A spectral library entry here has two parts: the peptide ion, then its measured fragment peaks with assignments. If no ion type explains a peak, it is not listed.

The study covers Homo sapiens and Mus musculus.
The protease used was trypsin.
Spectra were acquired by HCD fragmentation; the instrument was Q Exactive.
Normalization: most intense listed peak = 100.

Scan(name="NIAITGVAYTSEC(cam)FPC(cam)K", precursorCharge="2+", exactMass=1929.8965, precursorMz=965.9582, mz=[129.102, 136.076, 147.113, 185.129, 200.139, 215.139, 228.134, 258.090, 258.144, 271.176, 286.177, 299.172, 307.144, 329.183, 404.196, 412.258, 513.305, 551.266, 553.303, 711.295, 927.370, 1028.419, 1191.483, 1262.520, 1361.588, 1418.608, 1519.664, 1632.755], RelativeIntensity=[5, 5, 7, 6, 51, 6, 85, 9, 5, 9, 8, 100, 7, 7, 60, 12, 9, 13, 5, 11, 11, 17, 19, 27, 6, 16, 21, 5], ion=["y(1)-18", "Y immonium", "y(1)", "int. IA", "a(2)", "int. IT", "b(2)", "int. PC(cam)", "int. TGV", "a(3)", "int. AIT", "b(3)", "y(2)", "int. TGVA", "y(3)", "b(4)", "b(5)", "y(4)", "b(6)-17", "y(5)", "y(7)", "y(8)", "y(9)", "y(10)", "y(11)", "y(12)", "y(13)", "y(14)"])
Estimated confidence: confident